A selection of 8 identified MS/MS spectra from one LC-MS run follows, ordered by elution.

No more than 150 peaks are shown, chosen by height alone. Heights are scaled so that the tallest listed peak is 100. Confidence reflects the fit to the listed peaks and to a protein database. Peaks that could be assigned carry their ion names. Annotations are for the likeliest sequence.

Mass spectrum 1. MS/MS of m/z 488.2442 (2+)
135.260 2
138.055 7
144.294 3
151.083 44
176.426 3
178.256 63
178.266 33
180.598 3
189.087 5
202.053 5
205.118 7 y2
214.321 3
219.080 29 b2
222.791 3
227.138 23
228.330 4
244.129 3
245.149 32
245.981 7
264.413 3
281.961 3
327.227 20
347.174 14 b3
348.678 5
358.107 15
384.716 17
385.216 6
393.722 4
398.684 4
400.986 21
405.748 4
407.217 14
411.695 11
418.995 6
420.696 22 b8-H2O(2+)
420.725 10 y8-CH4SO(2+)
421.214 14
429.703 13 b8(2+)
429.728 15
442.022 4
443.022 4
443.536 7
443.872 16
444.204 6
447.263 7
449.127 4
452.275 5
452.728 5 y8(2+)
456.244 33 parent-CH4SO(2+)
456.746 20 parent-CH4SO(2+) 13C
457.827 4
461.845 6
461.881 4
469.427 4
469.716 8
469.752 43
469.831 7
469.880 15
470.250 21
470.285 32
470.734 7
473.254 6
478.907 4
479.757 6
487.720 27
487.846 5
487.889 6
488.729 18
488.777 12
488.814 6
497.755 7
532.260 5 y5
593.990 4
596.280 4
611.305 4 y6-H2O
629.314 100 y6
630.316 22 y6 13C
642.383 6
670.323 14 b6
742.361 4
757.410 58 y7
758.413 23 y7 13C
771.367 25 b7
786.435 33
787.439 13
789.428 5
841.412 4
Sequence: AM[Oxidation]KPPETSV
Confidence: very strong
Theoretical neutral mass: 974.4743 Da; Precursor mass error: -0.4 ppm; Matched intensity: 34%; Bond coverage: 7 of 8; Residues whose order the peaks leave open: P5-E6

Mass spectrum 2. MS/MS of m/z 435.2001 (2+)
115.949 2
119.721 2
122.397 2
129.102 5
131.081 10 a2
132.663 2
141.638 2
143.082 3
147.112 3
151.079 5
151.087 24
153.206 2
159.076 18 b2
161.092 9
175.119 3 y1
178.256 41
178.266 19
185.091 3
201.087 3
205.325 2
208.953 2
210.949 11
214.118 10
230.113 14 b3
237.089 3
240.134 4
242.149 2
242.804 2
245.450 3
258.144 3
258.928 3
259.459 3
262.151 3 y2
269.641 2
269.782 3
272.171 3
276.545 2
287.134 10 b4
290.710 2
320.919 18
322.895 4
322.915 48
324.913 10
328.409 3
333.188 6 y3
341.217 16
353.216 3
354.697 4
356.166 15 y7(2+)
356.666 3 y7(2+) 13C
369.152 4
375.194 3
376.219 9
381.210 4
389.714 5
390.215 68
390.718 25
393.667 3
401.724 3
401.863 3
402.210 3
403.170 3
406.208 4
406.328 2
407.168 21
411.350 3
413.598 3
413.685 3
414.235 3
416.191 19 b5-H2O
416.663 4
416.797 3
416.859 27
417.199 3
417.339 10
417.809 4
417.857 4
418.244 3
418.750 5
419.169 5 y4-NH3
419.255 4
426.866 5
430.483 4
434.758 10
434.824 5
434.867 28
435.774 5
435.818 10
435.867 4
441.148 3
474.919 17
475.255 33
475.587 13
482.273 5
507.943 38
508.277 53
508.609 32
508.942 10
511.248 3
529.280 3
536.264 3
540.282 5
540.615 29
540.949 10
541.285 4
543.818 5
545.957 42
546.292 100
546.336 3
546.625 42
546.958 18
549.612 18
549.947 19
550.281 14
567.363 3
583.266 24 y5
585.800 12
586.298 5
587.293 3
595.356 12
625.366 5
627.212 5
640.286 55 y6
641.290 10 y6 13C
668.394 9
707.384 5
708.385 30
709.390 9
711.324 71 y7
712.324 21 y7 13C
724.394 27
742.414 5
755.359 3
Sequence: SAAGFCASR
Confidence: very strong
Theoretical neutral mass: 868.3861 Da; Precursor mass error: -0.6 ppm; Matched intensity: 18%; Bond coverage: 6 of 8; Residues whose order the peaks leave open: S1-A2, F5-C6

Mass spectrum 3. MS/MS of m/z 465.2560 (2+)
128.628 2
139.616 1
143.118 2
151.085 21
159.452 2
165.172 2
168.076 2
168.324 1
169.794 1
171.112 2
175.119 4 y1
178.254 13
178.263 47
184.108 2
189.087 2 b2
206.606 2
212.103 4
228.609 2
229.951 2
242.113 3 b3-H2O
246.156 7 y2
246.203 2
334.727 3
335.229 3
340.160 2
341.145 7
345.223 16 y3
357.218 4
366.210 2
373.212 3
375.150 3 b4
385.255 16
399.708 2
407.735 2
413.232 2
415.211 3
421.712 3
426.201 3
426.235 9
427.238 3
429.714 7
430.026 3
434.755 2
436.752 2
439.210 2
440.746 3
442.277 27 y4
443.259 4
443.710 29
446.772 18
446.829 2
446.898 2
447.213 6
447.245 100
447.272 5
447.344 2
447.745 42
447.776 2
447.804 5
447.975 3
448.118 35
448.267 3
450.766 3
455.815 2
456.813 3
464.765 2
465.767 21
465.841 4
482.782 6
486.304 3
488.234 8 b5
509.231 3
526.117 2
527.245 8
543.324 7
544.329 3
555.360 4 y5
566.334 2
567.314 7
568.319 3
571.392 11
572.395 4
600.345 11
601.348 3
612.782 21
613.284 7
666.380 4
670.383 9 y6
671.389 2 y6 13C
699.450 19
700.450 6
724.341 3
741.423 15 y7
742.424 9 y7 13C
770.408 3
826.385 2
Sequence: STADLPVAR
Confidence: very strong
Theoretical neutral mass: 928.4978 Da; Precursor mass error: -0.4 ppm; Matched intensity: 15%; Bond coverage: 7 of 8; Residues whose order the peaks leave open: S1-T2

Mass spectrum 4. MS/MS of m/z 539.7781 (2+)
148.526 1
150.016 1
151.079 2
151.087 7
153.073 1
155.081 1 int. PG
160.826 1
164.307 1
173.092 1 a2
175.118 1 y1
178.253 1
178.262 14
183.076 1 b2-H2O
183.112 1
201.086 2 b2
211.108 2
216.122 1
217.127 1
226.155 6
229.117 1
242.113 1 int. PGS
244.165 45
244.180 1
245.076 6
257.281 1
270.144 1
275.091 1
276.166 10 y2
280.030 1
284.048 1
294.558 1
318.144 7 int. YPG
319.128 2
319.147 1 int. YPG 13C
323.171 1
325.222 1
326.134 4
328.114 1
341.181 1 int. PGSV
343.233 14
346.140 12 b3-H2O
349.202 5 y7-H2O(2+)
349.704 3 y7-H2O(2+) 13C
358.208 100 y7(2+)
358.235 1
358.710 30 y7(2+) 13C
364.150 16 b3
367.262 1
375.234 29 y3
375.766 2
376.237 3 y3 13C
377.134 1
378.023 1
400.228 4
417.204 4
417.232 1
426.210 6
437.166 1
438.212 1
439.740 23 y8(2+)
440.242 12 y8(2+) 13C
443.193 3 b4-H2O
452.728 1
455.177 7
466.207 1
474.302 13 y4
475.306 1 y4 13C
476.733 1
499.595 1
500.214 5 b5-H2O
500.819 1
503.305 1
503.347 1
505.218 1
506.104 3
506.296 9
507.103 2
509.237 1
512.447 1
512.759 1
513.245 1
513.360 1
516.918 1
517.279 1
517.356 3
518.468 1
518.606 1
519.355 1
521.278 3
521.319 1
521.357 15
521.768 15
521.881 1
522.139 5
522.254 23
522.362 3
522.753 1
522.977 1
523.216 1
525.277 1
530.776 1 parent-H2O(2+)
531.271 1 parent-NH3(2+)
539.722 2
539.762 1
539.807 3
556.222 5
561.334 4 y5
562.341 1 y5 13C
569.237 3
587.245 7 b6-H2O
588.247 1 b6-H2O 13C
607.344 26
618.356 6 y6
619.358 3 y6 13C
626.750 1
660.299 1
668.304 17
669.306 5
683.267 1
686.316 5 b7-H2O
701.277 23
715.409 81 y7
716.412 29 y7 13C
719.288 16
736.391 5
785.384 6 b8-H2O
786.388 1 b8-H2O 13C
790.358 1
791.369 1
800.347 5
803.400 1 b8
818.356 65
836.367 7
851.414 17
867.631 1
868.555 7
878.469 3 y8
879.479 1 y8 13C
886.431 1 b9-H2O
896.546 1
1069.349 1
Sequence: EAYPGSVVTR
Confidence: very strong
Theoretical neutral mass: 1077.5455 Da; Precursor mass error: -3.5 ppm; Matched intensity: 48%; Bond coverage: 8 of 9; Residues whose order the peaks leave open: E1-A2

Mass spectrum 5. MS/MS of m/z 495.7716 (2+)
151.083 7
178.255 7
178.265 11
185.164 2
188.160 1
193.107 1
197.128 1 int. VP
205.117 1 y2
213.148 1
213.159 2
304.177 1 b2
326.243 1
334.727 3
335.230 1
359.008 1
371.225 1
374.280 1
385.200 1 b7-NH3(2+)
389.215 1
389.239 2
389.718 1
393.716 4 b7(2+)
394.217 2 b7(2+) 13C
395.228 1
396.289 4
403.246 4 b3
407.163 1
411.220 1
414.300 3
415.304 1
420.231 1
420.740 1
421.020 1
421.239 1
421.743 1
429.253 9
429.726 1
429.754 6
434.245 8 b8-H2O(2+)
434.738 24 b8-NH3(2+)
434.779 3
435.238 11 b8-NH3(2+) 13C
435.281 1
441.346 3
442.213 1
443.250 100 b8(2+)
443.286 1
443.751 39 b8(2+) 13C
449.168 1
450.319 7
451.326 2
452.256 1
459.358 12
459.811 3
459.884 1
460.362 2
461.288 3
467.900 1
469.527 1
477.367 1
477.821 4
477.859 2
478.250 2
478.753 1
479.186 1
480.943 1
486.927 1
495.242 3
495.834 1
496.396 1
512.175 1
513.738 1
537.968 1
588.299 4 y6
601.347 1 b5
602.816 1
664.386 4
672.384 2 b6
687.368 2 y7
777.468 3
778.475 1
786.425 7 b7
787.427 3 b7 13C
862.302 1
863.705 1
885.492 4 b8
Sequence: FRVPTANVS
Confidence: very strong
Theoretical neutral mass: 989.5294 Da; Precursor mass error: -0.8 ppm; Matched intensity: 60%; Bond coverage: 6 of 8; Residues whose order the peaks leave open: F1-R2, P4-T5

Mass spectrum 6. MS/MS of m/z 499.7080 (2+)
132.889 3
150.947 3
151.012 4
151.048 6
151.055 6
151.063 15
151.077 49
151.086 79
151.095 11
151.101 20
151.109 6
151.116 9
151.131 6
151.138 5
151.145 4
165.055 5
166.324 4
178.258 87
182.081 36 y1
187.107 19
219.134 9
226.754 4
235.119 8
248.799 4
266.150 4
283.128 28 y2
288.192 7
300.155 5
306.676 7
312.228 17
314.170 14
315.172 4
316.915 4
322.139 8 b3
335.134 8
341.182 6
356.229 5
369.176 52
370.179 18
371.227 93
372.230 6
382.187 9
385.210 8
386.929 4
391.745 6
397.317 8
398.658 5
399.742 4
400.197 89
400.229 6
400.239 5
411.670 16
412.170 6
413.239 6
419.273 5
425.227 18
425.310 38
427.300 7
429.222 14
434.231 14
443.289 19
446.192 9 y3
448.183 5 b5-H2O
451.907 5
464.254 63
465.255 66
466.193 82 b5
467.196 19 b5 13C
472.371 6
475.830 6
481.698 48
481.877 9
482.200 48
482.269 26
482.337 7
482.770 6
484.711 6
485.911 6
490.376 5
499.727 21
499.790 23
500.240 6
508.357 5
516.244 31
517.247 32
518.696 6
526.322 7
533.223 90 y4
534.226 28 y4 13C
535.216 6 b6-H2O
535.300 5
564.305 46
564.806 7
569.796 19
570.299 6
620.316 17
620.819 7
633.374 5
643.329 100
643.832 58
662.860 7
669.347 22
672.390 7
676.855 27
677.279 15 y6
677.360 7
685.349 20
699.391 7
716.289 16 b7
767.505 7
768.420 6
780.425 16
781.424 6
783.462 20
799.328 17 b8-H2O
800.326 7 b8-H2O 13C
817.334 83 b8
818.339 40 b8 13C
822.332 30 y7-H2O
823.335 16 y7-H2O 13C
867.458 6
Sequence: SAYGSSYTY
Confidence: very strong
Theoretical neutral mass: 997.4029 Da; Precursor mass error: -1.4 ppm; Matched intensity: 23%; Bond coverage: 5 of 8; Residues whose order the peaks leave open: S1-Y3, G4-S5
Likely interfering peptide: NTKEPPLSL (2+, m/z 499.78): 219.134 is y2; 526.322 is y5; 780.425 is b7; 783.462 is y7; 867.458 is b8

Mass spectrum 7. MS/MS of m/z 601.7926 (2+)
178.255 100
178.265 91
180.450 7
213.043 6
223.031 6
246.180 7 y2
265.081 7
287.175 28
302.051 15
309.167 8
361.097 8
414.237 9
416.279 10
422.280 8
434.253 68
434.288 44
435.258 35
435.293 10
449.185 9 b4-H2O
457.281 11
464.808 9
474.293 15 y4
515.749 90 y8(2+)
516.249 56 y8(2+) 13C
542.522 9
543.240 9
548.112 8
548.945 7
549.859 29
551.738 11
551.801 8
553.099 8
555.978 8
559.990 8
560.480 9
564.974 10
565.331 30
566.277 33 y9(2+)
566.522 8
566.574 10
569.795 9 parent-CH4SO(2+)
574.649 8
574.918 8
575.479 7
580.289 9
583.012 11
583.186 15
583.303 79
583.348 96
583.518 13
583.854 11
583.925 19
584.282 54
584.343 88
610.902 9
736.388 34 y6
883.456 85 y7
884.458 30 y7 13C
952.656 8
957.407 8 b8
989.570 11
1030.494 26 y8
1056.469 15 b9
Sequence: ATM[Oxidation]FFDEVVK
Confidence: very strong
Theoretical neutral mass: 1201.5689 Da; Precursor mass error: +1.4 ppm; Matched intensity: 27%; Bond coverage: 7 of 9; Residues whose order the peaks leave open: F5-D6, E7-V8

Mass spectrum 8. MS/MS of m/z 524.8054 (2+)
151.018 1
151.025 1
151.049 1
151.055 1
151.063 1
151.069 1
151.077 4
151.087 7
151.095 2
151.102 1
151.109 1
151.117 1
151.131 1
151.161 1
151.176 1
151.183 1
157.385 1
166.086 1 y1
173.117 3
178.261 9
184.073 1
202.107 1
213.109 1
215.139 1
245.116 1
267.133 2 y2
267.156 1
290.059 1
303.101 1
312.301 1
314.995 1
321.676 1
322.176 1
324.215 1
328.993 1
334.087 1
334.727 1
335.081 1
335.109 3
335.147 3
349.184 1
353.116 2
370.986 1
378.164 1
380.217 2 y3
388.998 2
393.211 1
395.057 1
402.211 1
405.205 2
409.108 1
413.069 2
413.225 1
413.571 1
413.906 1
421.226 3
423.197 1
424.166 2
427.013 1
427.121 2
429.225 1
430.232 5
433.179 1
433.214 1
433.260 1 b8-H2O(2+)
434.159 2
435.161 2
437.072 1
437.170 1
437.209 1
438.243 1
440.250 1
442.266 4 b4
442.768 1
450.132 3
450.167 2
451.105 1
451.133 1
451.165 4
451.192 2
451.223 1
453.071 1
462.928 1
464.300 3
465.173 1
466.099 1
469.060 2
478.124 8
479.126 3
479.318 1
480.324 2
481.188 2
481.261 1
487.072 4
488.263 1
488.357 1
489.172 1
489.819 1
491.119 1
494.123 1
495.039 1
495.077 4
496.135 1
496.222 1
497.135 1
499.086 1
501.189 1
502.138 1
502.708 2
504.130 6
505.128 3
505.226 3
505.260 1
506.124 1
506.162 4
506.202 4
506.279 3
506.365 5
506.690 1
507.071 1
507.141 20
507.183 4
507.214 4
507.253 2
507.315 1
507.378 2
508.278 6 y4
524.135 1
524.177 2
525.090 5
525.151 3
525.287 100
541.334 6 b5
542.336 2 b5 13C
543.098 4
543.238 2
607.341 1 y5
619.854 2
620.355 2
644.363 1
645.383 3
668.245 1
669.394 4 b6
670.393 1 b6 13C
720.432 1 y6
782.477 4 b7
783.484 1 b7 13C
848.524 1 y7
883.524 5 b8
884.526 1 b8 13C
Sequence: AEKLVQLTF
Confidence: very strong
Theoretical neutral mass: 1047.5964 Da; Precursor mass error: -0.2 ppm; Matched intensity: 11%; Bond coverage: 7 of 8; Residues whose order the peaks leave open: A1-E2

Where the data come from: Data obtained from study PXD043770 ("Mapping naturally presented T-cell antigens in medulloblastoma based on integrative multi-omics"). This one is from Homo sapiens. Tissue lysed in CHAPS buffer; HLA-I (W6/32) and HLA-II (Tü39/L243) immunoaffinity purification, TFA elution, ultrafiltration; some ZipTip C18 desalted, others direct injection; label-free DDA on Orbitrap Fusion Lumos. Sample details: material: brain tumor tissue; clinical group: medulloblastoma; extract: HLA class I immunoprecipitation (W6/32). Which protease was used? None; the peptides were measured undigested. Fragmentation by CID; spectra measured on Orbitrap Fusion Lumos.